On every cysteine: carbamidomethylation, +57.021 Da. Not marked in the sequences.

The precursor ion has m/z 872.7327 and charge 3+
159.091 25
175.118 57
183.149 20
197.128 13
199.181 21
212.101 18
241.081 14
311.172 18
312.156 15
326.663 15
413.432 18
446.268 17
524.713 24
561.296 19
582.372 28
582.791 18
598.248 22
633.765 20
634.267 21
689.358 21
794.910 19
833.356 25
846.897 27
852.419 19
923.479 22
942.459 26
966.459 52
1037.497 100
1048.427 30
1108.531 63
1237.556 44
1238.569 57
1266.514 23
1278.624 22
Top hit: QMREMEENFALEAANYQDTIGR
Confidence in the match: confident
Chemical formula: C109H170N32O39S2
Theoretical neutral mass: 2615.1744 Da
Matched intensity: 62%
Cleavages seen: 12 of 21
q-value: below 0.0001
Precursor neutral mass: 2615.176 Da
Stretches of unproven order: Q1-N8, T19-G21
Identified fragments: 175.12 (y1); 446.27 (y4); 524.71 (b8 2+); 561.30 (y5); 598.25 (b9 2+); 633.77 (b10 2+); 634.27 (b10 2+ iso1); 689.36 (y6); 852.42 (y7); 966.46 (y8); 1037.50 (y9); 1048.43 (b8); 1108.53 (y10); 1237.56 (y11); 1238.57 (y11 iso1); 1266.51 (b10)

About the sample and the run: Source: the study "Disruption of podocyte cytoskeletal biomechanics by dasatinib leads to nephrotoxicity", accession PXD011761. Material from Mus musculus was analysed. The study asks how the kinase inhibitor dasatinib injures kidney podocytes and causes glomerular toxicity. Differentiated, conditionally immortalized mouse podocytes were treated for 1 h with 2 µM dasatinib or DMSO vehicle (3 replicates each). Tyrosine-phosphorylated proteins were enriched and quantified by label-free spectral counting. Sample details: strain: conditionally immortalized mouse podocyte line; material: differentiated podocytes (cultured cells); treatment: dasatinib; dose: 2 µM; time: 1 h treatment; extract: phosphotyrosine immunoprecipitation, in-gel trypsin digest. The digestion used trypsin. Analysis was carried out on Q Exactive.